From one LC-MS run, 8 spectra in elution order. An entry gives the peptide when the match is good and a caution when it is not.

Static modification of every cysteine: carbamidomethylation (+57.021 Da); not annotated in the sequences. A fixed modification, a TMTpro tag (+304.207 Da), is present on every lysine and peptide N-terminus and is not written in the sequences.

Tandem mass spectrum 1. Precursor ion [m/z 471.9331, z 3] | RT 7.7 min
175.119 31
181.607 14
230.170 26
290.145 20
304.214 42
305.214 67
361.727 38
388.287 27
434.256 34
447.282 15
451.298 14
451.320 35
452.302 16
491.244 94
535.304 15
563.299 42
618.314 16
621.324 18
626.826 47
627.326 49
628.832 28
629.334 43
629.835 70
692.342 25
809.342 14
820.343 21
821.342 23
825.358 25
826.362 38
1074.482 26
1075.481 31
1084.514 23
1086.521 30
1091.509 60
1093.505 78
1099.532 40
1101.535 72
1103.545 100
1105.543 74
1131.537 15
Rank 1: EEEEAAK
Reliability: 25%
Close rivals: -
Observed mass: 1412.777 Da
Identified fragments: 451.320 [y1 +K]; 434.256 [b1 +E]; 563.299 [b2 +E]; 692.342 [b3 +E]; 535.304 [a2]; 305.214 [intact tag]

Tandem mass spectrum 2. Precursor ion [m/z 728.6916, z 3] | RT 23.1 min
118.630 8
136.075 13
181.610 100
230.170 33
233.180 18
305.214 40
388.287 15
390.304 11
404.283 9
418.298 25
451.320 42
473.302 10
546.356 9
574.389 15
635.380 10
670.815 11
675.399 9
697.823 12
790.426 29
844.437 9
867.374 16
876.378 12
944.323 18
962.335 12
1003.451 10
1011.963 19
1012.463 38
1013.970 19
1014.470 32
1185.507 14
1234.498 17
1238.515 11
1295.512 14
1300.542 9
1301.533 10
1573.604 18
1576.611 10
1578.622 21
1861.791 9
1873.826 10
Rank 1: LQEDAVENDDYDK, carrying a sodium ion in place of a proton (+21.982 Da) at an undetermined site
Reliability: 90%
Close rivals: -
Observed mass: 2183.053 Da
Identified fragments: 451.320 [y1 +K]; 844.437 [y4 +DYD]; 697.823 [y9++]; 418.298 [b1 +L]; 546.356 [b2 +Q]; 675.399 [b3 +E]; 790.426 [b4 +D]; 390.304 [a1]; 136.075 [imm(Y)]; 305.214 [intact tag]

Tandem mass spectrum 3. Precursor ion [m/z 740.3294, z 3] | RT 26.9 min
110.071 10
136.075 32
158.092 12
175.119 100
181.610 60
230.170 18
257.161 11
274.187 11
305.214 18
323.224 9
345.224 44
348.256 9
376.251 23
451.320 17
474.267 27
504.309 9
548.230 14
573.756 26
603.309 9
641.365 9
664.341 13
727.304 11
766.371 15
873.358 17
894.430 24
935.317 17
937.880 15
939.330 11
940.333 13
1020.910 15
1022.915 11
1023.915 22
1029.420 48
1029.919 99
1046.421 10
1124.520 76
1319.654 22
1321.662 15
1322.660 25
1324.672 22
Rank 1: AQCYMDTEQYEEAVR, carrying a sodium ion in place of a proton (+21.982 Da) at an undetermined site
Reliability: 90%
Close rivals: -
Observed mass: 2217.966 Da
Identified fragments: 175.119 [y1 +R]; 274.187 [y2 +V]; 345.224 [y3 +A]; 474.267 [y4 +E]; 603.309 [y5 +E]; 766.371 [y6 +Y]; 894.430 [y7 +Q]; 1124.520 [y9 +TE]; 376.251 [b1 +A]; 504.309 [b2 +Q]; 664.341 [b3 +C]; 158.092 [y1-NH3]; 257.161 [y2-NH3]; 348.256 [a1]; 136.075 [imm(Y)]; 305.214 [intact tag]

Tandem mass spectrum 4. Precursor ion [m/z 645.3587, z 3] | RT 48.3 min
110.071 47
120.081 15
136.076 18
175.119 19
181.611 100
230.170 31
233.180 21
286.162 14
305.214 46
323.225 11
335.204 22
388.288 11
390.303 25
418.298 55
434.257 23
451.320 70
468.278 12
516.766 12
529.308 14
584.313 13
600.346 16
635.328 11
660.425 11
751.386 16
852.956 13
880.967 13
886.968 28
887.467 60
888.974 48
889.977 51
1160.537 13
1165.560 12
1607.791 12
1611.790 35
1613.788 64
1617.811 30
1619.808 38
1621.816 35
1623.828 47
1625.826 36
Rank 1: unidentified
Observed mass: 1933.054 Da

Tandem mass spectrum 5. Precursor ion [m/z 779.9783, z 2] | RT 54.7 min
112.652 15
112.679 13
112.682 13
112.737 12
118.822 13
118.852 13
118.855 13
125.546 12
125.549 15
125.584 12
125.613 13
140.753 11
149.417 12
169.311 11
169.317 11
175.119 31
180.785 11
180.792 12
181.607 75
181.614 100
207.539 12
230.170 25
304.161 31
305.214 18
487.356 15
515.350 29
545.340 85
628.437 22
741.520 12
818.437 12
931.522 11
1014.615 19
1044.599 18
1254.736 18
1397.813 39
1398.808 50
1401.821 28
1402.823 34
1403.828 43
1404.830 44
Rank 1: PLLIGTDVSLAR
Reliability: 85%
Close rivals: -
Explained intensity: 28%
Bond coverage: 5 of 11
Observed mass: 1557.942 Da
Identified fragments: 175.119 [y1 +R]; 545.340 [y5]; 818.437 [y8 +GTD]; 931.522 [y9 +I]; 1044.599 [y10 +L]; 515.350 [b2 +PL]; 628.437 [b3 +L]; 741.520 [b4 +I]; 1014.615 [b7 +GTD]; 487.356 [a2]; 305.214 [intact tag]

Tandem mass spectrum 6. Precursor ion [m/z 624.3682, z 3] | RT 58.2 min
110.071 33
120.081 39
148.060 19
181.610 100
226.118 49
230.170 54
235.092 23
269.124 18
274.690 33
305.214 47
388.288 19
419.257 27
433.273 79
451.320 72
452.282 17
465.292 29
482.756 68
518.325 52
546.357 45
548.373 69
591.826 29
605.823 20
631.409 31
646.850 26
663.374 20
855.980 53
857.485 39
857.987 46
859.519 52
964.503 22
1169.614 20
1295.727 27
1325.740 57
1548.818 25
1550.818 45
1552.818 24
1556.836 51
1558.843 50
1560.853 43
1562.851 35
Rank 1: QIPSPDVFLPK + a sodium ion in place of a proton (+21.982 Da) (site open)
Reliability: 90%
Close rivals: -
Observed mass: 1870.083 Da
Identified fragments: 451.320 [y1 +K]; 548.373 [y2 +P]; 274.690 [y2++]; 1325.740 [y9]; 663.374 [y9++]; 433.273 [b1 +Q]; 546.357 [b2 +I]; 964.503 [b6]; 120.081 [imm(F)]; 305.214 [intact tag]

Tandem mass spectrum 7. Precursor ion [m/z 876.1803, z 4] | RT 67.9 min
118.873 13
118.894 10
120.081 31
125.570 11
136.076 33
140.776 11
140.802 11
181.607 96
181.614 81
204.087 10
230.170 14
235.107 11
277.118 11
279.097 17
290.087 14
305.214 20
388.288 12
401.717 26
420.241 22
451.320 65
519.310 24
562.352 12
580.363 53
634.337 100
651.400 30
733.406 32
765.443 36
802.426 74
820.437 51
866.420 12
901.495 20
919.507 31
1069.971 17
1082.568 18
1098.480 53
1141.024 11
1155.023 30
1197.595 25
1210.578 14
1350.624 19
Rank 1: DVDVSVYDFEEEQQEGLLSEVNAEK and a sodium ion in place of a proton (+21.982 Da), position not fixed by the fragments
Reliability: 90%
Close rivals: -
Observed mass: 3500.692 Da
Identified fragments: 451.320 [y1 +K]; 580.363 [y2 +E]; 651.400 [y3 +A]; 765.443 [y4 +N]; 1210.578 [y18++]; 420.241 [b1 +D]; 519.310 [b2 +V]; 634.337 [b3 +D]; 733.406 [b4 +V]; 820.437 [b5 +S]; 919.507 [b6 +V]; 1082.568 [b7 +Y]; 1197.595 [b8 +D]; 562.352 [y2-H2O]; 802.426 [b5-H2O]; 901.495 [b6-H2O]; 277.118 [FE internal]; 279.097 [YD internal]; 120.081 [imm(F)]; 136.076 [imm(Y)]; 305.214 [intact tag]

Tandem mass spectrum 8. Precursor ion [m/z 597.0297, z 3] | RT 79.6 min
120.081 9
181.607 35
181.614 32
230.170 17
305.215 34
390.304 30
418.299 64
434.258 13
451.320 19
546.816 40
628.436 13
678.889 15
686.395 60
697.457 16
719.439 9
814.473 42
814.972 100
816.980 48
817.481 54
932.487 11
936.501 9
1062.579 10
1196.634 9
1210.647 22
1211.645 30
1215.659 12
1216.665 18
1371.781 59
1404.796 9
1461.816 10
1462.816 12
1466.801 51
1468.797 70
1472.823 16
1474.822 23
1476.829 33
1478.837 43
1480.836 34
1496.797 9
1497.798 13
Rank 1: LPLVVEDFVK with a sodium ion in place of a proton (+21.982 Da) (unlocalised)
Reliability: 90%
Close rivals: -
Observed mass: 1788.067 Da
Identified fragments: 451.320 [y1 +K]; 697.457 [y3 +FV]; 1062.579 [y6 +VED[+21.9819]]; 1371.781 [y9 +PLV]; 686.395 [y9++]; 418.299 [b1 +L]; 628.436 [b3 +PL]; 390.304 [a1]; 120.081 [imm(F)]; 305.215 [intact tag]

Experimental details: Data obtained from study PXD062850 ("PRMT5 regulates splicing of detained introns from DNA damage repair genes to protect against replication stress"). Material from Homo sapiens was analysed. Sample conditions: material: Merkel cell carcinoma cells. Proteolysis: trypsin. Fragment spectra were generated by HCD and measured on Orbitrap Eclipse.